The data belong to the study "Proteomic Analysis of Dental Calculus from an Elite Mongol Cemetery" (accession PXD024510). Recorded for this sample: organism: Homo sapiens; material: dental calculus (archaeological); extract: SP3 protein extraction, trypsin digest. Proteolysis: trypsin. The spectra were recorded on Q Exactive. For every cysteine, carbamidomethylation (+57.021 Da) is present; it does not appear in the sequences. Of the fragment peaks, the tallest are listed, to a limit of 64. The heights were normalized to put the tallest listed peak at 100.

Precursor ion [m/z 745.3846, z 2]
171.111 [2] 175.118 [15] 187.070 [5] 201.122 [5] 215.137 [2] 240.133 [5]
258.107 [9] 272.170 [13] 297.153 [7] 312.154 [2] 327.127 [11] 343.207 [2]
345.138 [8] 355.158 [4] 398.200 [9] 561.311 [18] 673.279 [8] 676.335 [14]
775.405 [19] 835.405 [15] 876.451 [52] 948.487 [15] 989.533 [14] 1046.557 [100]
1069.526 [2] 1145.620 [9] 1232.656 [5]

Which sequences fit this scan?
AGESVGLTVDAFAPR
Posterior probability: 99%

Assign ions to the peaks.
- int GL, 171.111
- y1, 175.118
- int GE, 187.070
- int TV, 201.122
- int LT, 215.137
- b3, 258.107
- y2, 272.170
- b4-H2O, 327.127
- y3, 343.207
- b4, 345.138
- y5, 561.311
- y6, 676.335
- y7, 775.405
- y8, 876.451
- y9, 989.533
- y10, 1046.557
- y11, 1145.620
- y12, 1232.656